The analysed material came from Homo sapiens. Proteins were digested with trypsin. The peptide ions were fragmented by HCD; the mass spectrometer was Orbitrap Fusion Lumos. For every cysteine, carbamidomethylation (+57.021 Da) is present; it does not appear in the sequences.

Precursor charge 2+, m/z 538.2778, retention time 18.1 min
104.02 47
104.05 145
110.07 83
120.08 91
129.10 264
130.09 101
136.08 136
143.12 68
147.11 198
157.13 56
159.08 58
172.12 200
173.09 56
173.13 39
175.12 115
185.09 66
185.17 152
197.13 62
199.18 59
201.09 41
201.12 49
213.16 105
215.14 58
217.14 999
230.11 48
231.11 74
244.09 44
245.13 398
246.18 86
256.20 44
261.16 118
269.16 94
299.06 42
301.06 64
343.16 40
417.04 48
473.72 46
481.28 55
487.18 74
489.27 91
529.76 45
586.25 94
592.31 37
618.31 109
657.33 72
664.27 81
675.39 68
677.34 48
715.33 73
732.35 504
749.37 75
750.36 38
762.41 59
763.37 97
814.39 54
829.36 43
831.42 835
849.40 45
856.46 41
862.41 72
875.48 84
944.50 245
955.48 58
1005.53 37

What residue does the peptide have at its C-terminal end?
Residue: lysine (K).

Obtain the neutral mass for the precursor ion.
The value is 1074.541 Da, the product of (m/z − 1.00728) and 2.

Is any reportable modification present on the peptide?
The answer is no.

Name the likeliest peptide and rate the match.
MLVNENEVK - firm, 99%

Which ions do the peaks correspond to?
104.05 (immonium M), 129.10 (y1-H2O), 130.09 (y1-NH3), 147.11 (y1), 185.17 (int LV-CO), 213.16 (int LV), 217.14 (a2), 244.09 (int NE), 245.13 (b2), 246.18 (y2), 343.16 (int VNE), 487.18 (int NENE), 489.27 (y4), 529.76 (prec-NH3++), 618.31 (y5), 715.33 (y6-NH3), 732.35 (y6), 814.39 (y7-NH3), 831.42 (y7), 944.50 (y8)

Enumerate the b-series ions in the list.
b2.

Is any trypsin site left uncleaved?
Count: 0.

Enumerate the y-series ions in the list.
y1, y2, y4, y5, y6, y7 and y8.